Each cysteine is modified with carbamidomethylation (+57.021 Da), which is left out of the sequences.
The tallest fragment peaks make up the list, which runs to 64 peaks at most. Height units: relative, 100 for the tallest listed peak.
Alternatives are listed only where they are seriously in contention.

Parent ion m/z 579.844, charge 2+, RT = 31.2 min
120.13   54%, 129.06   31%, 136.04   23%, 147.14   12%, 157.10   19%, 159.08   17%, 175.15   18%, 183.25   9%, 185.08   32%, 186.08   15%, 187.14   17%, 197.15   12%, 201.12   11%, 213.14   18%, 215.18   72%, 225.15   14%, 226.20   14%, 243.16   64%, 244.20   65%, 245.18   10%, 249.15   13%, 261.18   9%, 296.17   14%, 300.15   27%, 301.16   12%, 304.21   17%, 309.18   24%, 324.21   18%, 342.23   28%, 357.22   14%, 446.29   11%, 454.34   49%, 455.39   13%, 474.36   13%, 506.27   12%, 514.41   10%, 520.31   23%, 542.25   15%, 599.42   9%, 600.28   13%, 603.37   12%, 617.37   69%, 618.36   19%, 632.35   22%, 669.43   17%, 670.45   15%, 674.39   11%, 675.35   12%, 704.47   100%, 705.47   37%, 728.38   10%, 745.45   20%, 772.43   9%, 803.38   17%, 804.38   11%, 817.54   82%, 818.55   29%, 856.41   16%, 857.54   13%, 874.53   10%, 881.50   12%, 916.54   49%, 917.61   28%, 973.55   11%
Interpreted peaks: 129.06: y1-H2O, 136.04: imm. Y, 147.14: y1, 215.18: a2, 225.15: b2-H2O, 226.20: y2-H2O, 243.16: b2, 244.20: y2, 309.18: y5 2+, 324.21: b3-H2O, 342.23: b3, 357.22: y3, 454.34: y4, 617.37: y5, 618.36: y5 13C, 704.47: y6, 817.54: y7, 818.55: y7 13C, 916.54: y8, 917.61: y8 13C
Best match: ELVISYPLPK
Confidence: 0.99
Molecular formula: C56H91N11O15 | Protein: Phosphate uptake regulator, PhoU (Nmar_1717, A9A2T6) | Species: Nitrosopumilus maritimus | Residues the ladder does not order: E1-L2

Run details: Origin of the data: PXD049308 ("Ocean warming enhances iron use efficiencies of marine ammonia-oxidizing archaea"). Species of origin: Nitrosopumilus maritimus SCM1. Sample conditions: strain: SCM1; material: whole cells; medium: trace metal clean medium with 1 mM ammonia. Peptides were generated by digestion with trypsin. Instrument: Orbitrap Fusion. Expect fragment mass errors of up to 0.5 m/z.